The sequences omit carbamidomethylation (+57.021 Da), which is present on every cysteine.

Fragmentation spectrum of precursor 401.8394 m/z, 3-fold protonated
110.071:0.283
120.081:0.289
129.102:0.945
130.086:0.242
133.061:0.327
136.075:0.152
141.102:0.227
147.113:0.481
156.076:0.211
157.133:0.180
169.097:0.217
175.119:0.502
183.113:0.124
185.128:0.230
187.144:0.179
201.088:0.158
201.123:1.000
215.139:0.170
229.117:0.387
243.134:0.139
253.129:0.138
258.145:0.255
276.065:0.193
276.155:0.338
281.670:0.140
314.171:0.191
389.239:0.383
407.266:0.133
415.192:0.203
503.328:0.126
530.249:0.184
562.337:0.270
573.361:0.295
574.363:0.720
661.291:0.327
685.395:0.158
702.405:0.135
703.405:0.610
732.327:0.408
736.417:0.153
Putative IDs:
- DCVPAMMHSR [99%]
PTMs: only the fixed ones | Formula: C47H78N16O15S3 | Theoretical neutral mass: 1202.4995 Da | Mass error: -2.6 ppm | Protein match: WASH complex subunit 4 (Washc4, Q3UMB9) | Taxon: Mus musculus | Precursor neutral mass: 1202.496 Da | Order not shown by the fragments: D1-C2, M7-S9
Ions assigned:
175.119: y1
530.249: y4
661.291: y5
732.327: y6
415.192: y7^2
276.065: b2
110.071: imm H

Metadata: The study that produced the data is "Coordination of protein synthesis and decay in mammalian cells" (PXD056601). Species sampled: Mus musculus. Digestion of the proteins employed trypsin. The peptide ions were fragmented by HCD; the mass spectrometer was Orbitrap Exploris 480.